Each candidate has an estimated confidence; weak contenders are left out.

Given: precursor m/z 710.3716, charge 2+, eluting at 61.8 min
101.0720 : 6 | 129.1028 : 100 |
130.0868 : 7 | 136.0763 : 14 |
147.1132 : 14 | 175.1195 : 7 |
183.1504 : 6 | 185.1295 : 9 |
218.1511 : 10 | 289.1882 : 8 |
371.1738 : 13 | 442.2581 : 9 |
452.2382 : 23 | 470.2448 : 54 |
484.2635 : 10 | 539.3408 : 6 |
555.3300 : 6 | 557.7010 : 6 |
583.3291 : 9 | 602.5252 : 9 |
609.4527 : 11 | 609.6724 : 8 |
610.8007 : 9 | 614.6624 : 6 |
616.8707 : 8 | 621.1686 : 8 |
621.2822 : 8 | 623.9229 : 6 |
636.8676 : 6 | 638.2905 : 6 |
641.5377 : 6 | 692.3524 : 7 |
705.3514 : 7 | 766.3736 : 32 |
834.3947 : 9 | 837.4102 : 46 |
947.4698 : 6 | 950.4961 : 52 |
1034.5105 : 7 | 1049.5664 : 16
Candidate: C[+39.9949]VKVLAGQEYAAK (prob. 70%); or another sequence or form (prob. 30%)
Observed mass: 1418.729 Da
Fragment assignments: 147.1132 (y1); 218.1511 (y2); 289.1882 (y3); 766.3736 (y7); 837.4102 (y8); 950.4961 (y9); 1049.5664 (y10); 371.1738 (b3); 470.2448 (b4); 583.3291 (b5); 129.1028 (y1-18); 130.0868 (y1-17); 452.2382 (b4-18); 555.3300 (a5); 185.1295 (int. LA); 101.0720 (imm Q); 136.0763 (imm Y)

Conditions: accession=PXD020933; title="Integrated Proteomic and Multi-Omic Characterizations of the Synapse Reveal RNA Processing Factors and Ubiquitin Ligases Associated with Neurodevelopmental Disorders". Species in the dataset: Homo sapiens and Mus musculus. The sample: material: cortex; genotype: wild type; treatment: immunoprecipitation with anti-CUL3; time: adult; extract: immunoprecipitate. The enzyme used for digestion was trypsin. These are HCD spectra acquired on Q Exactive.